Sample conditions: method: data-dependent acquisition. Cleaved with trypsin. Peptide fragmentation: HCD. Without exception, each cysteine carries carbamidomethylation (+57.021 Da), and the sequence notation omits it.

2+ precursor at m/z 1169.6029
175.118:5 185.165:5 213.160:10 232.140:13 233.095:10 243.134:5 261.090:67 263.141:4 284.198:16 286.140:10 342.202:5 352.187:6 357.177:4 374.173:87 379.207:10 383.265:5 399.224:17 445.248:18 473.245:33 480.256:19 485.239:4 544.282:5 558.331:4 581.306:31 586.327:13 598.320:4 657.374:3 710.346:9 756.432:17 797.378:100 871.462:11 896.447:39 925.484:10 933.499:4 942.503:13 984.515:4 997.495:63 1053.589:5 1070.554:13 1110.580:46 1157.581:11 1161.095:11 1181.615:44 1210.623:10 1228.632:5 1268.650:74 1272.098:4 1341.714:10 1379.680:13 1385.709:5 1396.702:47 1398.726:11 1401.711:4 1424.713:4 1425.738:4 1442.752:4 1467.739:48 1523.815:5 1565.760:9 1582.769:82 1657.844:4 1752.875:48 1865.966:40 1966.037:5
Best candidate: MELVLK[+42.0106]DAQSALTVSETTFGR, confident, 99%
PTMs: acetylation on K6 | Chemical formula: C101H168N26O35S | Bond coverage: 19 of 20 | Neutral mass: 2337.191 Da
Fragment assignments: [(175.118, "y1"), (185.165, "int(LV-CO)"), (213.160, "int(LV)"), (232.140, "y2"), (233.095, "a2"), (243.134, "int(EL)"), (261.090, "b2"), (284.198, "int(LK[+42.0106])"), (286.140, "int(K[+42.0106]D)"), (342.202, "int(ELV)"), (357.177, "int(K[+42.0106]DA)"), (374.173, "b3"), (379.207, "y3"), (383.265, "int(VLK[+42.0106])"), (399.224, "int(LK[+42.0106]D)"), (445.248, "a4"), (473.245, "b4"), (480.256, "y4"), (485.239, "int(K[+42.0106]DAQ)"), (558.331, "a5"), (581.306, "y5"), (586.327, "b5"), (710.346, "y6"), (756.432, "b6"), (797.378, "y7"), (871.462, "b7"), (896.447, "y8"), (942.503, "b8"), (997.495, "y9"), (1070.554, "b9"), (1110.580, "y10"), (1157.581, "b10"), (1161.095, "prec-NH3++"), (1181.615, "y11"), (1210.623, "b11-H2O"), (1228.632, "b11"), (1268.650, "y12"), (1341.714, "b12"), (1379.680, "y13-NH3"), (1396.702, "y13"), (1425.738, "b13-NH3"), (1442.752, "b13"), (1467.739, "y14"), (1523.815, "b14-H2O"), (1565.760, "y15-NH3"), (1582.769, "y15"), (1752.875, "y16"), (1865.966, "y17")]